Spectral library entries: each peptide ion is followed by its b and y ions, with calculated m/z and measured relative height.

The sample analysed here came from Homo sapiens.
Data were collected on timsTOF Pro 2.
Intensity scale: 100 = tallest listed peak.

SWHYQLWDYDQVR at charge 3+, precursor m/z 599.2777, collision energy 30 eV
-----
274.187: 27 "y2"
340.672: 42 "y5++"
398.185: 40 "y6++"
402.246: 76 "y3"
408.195: 39 "b6++"
411.178: 63 "b3"
501.235: 44 "b7++"
517.273: 73 "y4"
558.749: 40 "b8++"
574.241: 50 "b4"
680.336: 100 "y5"
693.328: 34 "y10++"
702.299: 24 "b5"
795.363: 55 "y6"
815.383: 43 "b6"
981.442: 43 "y7"
1094.526: 32 "y8"
-----

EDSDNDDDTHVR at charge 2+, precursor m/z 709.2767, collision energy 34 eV
-----
245.077: 22 "b2"
274.187: 20 "y2"
411.246: 92 "y3"
447.136: 57 "b4"
512.294: 41 "y4"
627.321: 80 "y5"
676.206: 51 "b6"
742.348: 100 "y6"
857.375: 47 "y7"
1144.366: 61 "b10"
-----

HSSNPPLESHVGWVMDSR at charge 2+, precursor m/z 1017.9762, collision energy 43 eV
-----
262.151: 57 "y2"
377.178: 68 "y3"
426.173: 47 "b4"
508.218: 94 "y4"
523.226: 72 "b5"
607.287: 87 "y5"
850.388: 72 "y7"
949.437: 70 "b9"
949.456: 100 "y8"
1173.547: 23 "y10"
-----

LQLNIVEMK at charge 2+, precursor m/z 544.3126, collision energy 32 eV
-----
242.150: 49 "b2"
278.153: 40 "y2"
355.234: 15 "b3"
407.196: 60 "y3"
469.277: 18 "b4"
506.264: 45 "y4"
582.361: 21 "b5"
619.348: 21 "y5"
681.429: 10 "b6"
733.391: 82 "y6"
846.475: 100 "y7"
974.534: 14 "y8"
-----